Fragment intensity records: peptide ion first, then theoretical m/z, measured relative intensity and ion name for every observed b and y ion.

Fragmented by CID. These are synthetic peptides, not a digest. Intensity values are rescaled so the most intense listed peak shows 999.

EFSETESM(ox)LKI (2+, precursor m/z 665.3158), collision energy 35
260.1969  446 <y2> / 277.1183  142 <b2> / 304.1778  10 <y5^2+> / 364.1503  45 <b3> / 373.2809  191 <y3>
419.2230  16 <y7^2+> / 483.7443  32 <y8^2+> / 493.1929  88 <b4> / 520.3163  208 <y4> / 527.2603  138 <y9^2+>
594.2406  82 <b5> / 599.7684  999 <b10^2+> / 600.7945  148 <y10^2+> / 607.3484  791 <y5> / 723.2832  222 <b6>
736.3909  598 <y6> / 810.3152  51 <b7> / 837.4387  994 <y7> / 957.3506  124 <b8> / 966.4812  212 <y8>
1053.5133  969 <y9> / 1070.4347  697 <b9> / 1198.5297  74 <b10> / 1200.5817  6 <y10>

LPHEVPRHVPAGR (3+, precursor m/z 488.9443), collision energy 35
175.1190  68 <y1> / 200.6188  44 <y4^2+> / 211.1441  76 <b2> / 232.1404  97 <y2> / 239.1264  4 <b4^2+>
250.1530  5 <y5^2+> / 303.1775  32 <y3> / 318.6824  28 <y6^2+> / 337.1870  16 <b6^2+> / 348.2030  94 <b3>
396.7330  18 <y7^2+> / 400.2303  259 <y4> / 415.2376  72 <b7^2+> / 445.2594  229 <y8^2+> / 477.2456  999 <b4>
483.7670  755 <b8^2+> / 494.7936  92 <y9^2+> / 559.3149  231 <y10^2+> / 576.3140  35 <b5> / 581.8276  52 <b10^2+>
617.3462  69 <b11^2+> / 636.3576  129 <y6> / 645.8569  59 <b12^2+> / 673.3668  23 <b6> / 676.3707  238 <y12^2+>
792.4587  44 <y7> / 829.4679  19 <b7> / 889.5115  2 <y8> / 966.5268  3 <b8> / 1162.6479  3 <b10>

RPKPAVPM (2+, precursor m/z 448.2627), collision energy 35
150.0583  7 <y1> / 240.1581  4 <b4^2+> / 247.1111  817 <y2> / 254.1611  50 <b2> / 321.6858  1 <y6^2+>
325.2108  27 <b6^2+> / 346.1795  15 <y3> / 370.2122  2 <y7^2+> / 373.7372  83 <b7^2+> / 479.3089  13 <b4>
514.2694  13 <y5> / 550.3460  23 <b5> / 642.3643  21 <y6> / 649.4144  999 <b6> / 739.4171  13 <y7>
746.4672  1 <b7>

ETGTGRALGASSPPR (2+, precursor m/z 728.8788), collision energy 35
231.0975  2 <b2> / 272.1717  11 <y2> / 288.1190  1 <b3> / 336.1772  2 <y7^2+> / 337.1668  8 <b7^2+>
369.2245  120 <y3> / 389.1667  4 <b4> / 392.7192  5 <y8^2+> / 393.7089  2 <b8^2+> / 422.2196  4 <b9^2+>
428.2378  9 <y9^2+> / 446.1881  3 <b5> / 456.2565  62 <y4> / 506.2883  17 <y10^2+> / 534.7991  27 <y11^2+>
543.2885  67 <y5> / 544.7702  15 <b12^2+> / 585.3229  35 <y12^2+> / 593.2966  7 <b13^2+> / 602.2892  67 <b6>
613.8336  30 <y13^2+> / 614.3256  61 <y6> / 641.8229  10 <b14^2+> / 664.3575  999 <y14^2+> / 671.3471  207 <y7>
673.3264  22 <b7> / 784.4312  121 <y8> / 786.4105  25 <b8> / 843.4319  10 <b9> / 855.4683  202 <y9>
914.4690  41 <b10> / 1001.5010  47 <b11> / 1011.5694  3 <y10> / 1068.5908  4 <y11> / 1088.5331  189 <b12>
1169.6385  2 <y12> / 1185.5858  7 <b13> / 1226.6600  1 <y13> / 1282.6385  28 <b14>

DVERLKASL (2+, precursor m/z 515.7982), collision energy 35
215.1026  151 <b2> / 219.1339  236 <y2> / 250.6268  5 <b4^2+> / 266.1787  1 <y5^2+> / 290.1711  77 <y3>
307.1689  2 <b5^2+> / 344.1452  180 <b3> / 344.2292  180 <y6^2+> / 371.2163  52 <b6^2+> / 406.7349  438 <b7^2+>
408.7505  151 <y7^2+> / 418.2660  132 <y4> / 450.2509  966 <b8^2+> / 458.2847  999 <y8^2+> / 500.2463  143 <b4>
531.3501  37 <y5> / 613.3304  221 <b5> / 687.4512  171 <y6> / 741.4254  990 <b6> / 812.4625  410 <b7>
816.4938  224 <y7> / 899.4945  132 <b8> / 915.5622  3 <y8>

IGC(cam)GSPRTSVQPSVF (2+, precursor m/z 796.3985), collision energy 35
265.1547  26 <y2> / 331.1435  10 <b3> / 352.1867  5 <y3> / 364.6790  1 <b7^2+> / 388.1649  4 <b4>
415.2029  1 <b8^2+> / 449.2395  428 <y4> / 475.1969  20 <b5> / 508.2531  6 <b10^2+> / 559.3036  48 <y10^2+>
572.2497  53 <b6> / 572.2824  53 <b11^2+> / 577.2980  78 <y5> / 620.8088  30 <b12^2+> / 631.3304  7 <y12^2+>
664.3248  79 <b13^2+> / 676.3665  7 <y6> / 713.8590  760 <b14^2+> / 728.3508  23 <b7> / 739.8564  21 <y14^2+>
763.3985  8 <y7> / 829.3985  18 <b8> / 864.4462  10 <y8> / 916.4305  21 <b9> / 1015.4990  223 <b10>
1020.5472  6 <y9> / 1117.6000  126 <y10> / 1143.5575  999 <b11> / 1204.6321  14 <y11> / 1240.6102  1 <b12>
1261.6536  29 <y12> / 1327.6423  14 <b13> / 1421.6842  1 <y13> / 1426.7107  2 <b14> / 1478.7057  1 <y14>

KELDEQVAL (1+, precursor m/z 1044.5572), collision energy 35
302.2074  1 <y3> / 371.2289  17 <b3> / 430.2660  2 <y4> / 486.2558  151 <b4> / 559.3086  9 <y5>
615.2985  106 <b5> / 674.3356  5 <y6> / 743.3570  178 <b6> / 787.4196  16 <y7> / 842.4254  999 <b7>
913.4625  910 <b8> / 916.4622  14 <y8>

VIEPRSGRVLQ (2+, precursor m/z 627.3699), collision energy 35
213.1598  23 <b2> / 260.1605  12 <y2> / 286.6794  3 <y5^2+> / 298.1818  1 <b5^2+> / 330.1954  1 <y6^2+>
342.2024  11 <b3> / 359.2289  5 <y3> / 370.2085  7 <b7^2+> / 408.2459  6 <y7^2+> / 439.2551  11 <b4>
448.2591  288 <b8^2+> / 456.7723  999 <y8^2+> / 497.7932  58 <b9^2+> / 515.3300  4 <y4> / 521.2936  17 <y9^2+>
554.3353  225 <b10^2+> / 572.3515  22 <y5> / 577.8356  14 <y10^2+> / 595.3562  23 <b5> / 659.3835  74 <y6>
682.3882  5 <b6> / 739.4097  5 <b7> / 815.4846  1 <y7> / 895.5108  127 <b8> / 912.5374  7 <y8>
994.5792  3 <b9> / 1041.5800  4 <y9> / 1107.6633  146 <b10> / 1154.6641  1 <y10>

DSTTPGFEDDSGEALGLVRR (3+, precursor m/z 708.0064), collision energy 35
203.0663  1 <b2> / 272.1899  3 <y4^2+> / 300.7007  1 <y5^2+> / 304.1139  5 <b3> / 331.2201  1 <y2>
357.2427  1 <y6^2+> / 405.1616  24 <b4> / 430.2885  1 <y3> / 457.2825  1 <y8^2+> / 502.2144  1 <b5>
529.3093  12 <y10^2+> / 543.3726  1 <y4> / 559.2358  2 <b6> / 586.8228  5 <y11^2+> / 600.3940  1 <y5>
644.3362  13 <y12^2+> / 713.4781  1 <y6> / 782.3917  10 <y14^2+> / 810.9025  34 <y15^2+> / 835.3469  3 <b8>
859.4288  999 <y16^2+> / 909.9527  74 <y17^2+> / 913.5578  1 <y8> / 950.3738  5 <b9> / 960.4765  32 <y18^2+>
970.5792  3 <y9> / 974.4501  4 <b19^2+> / 1003.9926  1 <y19^2+> / 1057.6113  1 <y10> / 1065.4008  1 <b10>
1152.4327  1 <b11> / 1209.4542  1 <b12> / 1287.6652  1 <y12> / 1409.5339  1 <b14> / 1818.8981  1 <y17>

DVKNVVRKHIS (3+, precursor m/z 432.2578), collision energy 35
172.1024  1 <b3^2+> / 215.1026  101 <b2> / 219.1339  80 <y2> / 229.1239  5 <b4^2+> / 278.6581  2 <b5^2+>
320.6981  13 <y5^2+> / 328.1923  3 <b6^2+> / 343.1976  9 <b3> / 356.1928  88 <y3> / 370.2323  24 <y6^2+>
406.2429  37 <b7^2+> / 457.2405  6 <b4> / 470.2903  180 <b8^2+> / 476.7880  396 <y8^2+> / 484.2878  20 <y4>
538.8198  86 <b9^2+> / 540.8354  999 <y9^2+> / 556.3090  35 <b5> / 590.3697  48 <y10^2+> / 595.3618  145 <b10^2+>
640.3889  10 <y5> / 655.3774  2 <b6> / 739.4573  7 <y6> / 811.4785  2 <b7> / 838.5258  4 <y7>
939.5734  12 <b8> / 952.5687  4 <y8> / 1076.6323  1 <b9>